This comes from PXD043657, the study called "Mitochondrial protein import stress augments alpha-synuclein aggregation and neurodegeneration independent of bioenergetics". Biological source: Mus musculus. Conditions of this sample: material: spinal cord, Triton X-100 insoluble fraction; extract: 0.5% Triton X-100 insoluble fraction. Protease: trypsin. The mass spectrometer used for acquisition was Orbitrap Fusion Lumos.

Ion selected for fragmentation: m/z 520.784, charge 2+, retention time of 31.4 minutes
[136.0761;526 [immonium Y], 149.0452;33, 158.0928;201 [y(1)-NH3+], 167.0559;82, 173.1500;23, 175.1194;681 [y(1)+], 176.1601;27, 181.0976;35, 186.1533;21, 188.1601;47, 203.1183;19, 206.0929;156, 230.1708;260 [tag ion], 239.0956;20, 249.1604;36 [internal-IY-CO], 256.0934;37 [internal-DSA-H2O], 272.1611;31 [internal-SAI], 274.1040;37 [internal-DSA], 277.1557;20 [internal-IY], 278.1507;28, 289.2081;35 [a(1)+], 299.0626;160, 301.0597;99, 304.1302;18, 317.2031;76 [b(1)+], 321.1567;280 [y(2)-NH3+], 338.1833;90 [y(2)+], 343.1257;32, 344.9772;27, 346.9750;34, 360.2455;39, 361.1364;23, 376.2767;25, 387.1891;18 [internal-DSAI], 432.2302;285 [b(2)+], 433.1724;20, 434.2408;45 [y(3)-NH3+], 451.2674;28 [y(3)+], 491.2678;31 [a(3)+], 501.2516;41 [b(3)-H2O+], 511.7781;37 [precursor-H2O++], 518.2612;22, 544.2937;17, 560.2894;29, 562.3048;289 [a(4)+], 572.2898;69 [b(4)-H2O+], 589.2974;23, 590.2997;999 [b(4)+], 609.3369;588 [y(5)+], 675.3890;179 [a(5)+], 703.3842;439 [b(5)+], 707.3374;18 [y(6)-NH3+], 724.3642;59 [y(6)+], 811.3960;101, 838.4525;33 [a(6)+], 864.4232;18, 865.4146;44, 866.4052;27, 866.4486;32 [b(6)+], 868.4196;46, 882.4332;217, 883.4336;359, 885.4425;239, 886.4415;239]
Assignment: [+229.1629]-SDSAIYR
Certainty: 0.98
Competing matches: none found
Monoisotopic mass: 1039.5501 Da
Protein: Junctional adhesion molecule C (Jam3, Q9D8B7)
Residues whose order the peaks leave open: S3-A4